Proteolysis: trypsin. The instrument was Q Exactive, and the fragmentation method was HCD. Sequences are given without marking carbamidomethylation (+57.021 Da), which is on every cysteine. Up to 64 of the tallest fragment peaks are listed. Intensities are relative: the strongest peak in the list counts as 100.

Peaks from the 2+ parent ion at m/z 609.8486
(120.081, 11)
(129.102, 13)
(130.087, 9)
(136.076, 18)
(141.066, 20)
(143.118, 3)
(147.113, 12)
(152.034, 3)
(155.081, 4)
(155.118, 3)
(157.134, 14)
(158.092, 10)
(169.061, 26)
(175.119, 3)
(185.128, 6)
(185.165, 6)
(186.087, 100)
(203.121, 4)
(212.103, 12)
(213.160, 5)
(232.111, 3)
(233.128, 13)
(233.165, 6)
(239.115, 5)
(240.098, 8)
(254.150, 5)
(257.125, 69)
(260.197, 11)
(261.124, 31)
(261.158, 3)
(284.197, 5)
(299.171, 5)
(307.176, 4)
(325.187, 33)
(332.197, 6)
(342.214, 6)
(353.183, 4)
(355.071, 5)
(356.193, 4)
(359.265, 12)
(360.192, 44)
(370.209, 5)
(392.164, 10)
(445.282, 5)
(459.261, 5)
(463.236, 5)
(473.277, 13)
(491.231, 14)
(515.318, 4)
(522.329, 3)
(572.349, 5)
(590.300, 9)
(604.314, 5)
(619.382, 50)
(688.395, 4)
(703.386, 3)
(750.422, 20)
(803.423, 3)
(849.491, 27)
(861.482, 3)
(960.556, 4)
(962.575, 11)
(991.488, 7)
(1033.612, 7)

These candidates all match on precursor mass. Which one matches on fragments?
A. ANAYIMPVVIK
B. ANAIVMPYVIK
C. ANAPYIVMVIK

Candidate B. Matched b and y ions stand at 7 for A, 12 for B and 7 for C.

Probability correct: 99%
Annotation:
y1 147.11
y2 260.20
y3 359.27
y4 522.33
y5 619.38
y6 750.42
y7 849.49
y8 962.58
y9 1033.61
b2 186.09
b3 257.13
b4 370.21
y1-H2O 129.10
y1-NH3 130.09
y8-NH3(2+) 473.28
b2-NH3 169.06
b3-H2O 239.12
b3-NH3 240.10
b4-NH3 353.18
a2 158.09
a4 342.21
internal AI-CO 157.13
internal AI 185.13
internal IV-CO 185.17
internal IV 213.16
internal PY-CO 233.13
internal PY 261.12
internal AIV 284.20
internal NAI 299.17
internal PYV 360.19
internal MPY 392.16
internal VMPY 491.23
imm Y 136.08